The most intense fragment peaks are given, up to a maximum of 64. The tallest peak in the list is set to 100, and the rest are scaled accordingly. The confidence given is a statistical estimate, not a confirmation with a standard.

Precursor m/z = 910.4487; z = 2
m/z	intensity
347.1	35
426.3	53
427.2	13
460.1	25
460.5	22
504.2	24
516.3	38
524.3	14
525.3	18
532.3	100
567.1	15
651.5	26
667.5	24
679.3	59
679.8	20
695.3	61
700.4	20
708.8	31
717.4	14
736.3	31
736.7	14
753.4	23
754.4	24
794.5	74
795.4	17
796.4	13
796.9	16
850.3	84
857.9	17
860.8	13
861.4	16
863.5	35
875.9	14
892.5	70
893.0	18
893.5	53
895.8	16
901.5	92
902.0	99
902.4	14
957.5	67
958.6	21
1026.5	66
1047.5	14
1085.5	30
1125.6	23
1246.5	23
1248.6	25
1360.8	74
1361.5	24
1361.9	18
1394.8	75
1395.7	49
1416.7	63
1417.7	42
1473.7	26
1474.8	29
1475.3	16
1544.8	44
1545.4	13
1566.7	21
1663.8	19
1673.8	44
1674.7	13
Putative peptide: RPGDVAVVYGAC(+57.02)DLAEK
How sure: 99%
Formula: C78H126N22O26S
Calculated monoisotopic mass: 1818.8934 Da
Intensity explained: 48%
Cleavages seen: 12 of 16
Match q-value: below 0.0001
From protein: UDP-glucose 4-epimerase (AB1Y20_008199, A0AB34IWI2)
Location: 295-311
Neutral mass: 1818.883 Da
Residues whose order the peaks leave open: G3-D4, A6-V7, G10-A11, C12-D13
Assigned peaks:
347.1 → y3
426.3 → b4
427.2 → b4 M+1
460.1 → y4
525.3 → b5
667.5 → a7
695.3 → b7
717.4 → y6-18
794.5 → b8
795.4 → b8 M+1
863.5 → y8
901.5 → parent-18^2
957.5 → b9
958.6 → b9 M+1
1026.5 → y9
1085.5 → b11
1125.6 → y10
1360.8 → b13
1394.8 → y13
1395.7 → y13 M+1
1473.7 → b14
1474.8 → b14 M+1
1544.8 → b15
1566.7 → y15
1663.8 → y16
1673.8 → b16
1674.7 → b16 M+1

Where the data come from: Sampled organism(s): Prymnesium parvum. Peptides were generated by digestion with trypsin. Instrument: Orbitrap Fusion, CID. Fragment masses are of low resolution, good to about 0.5 m/z.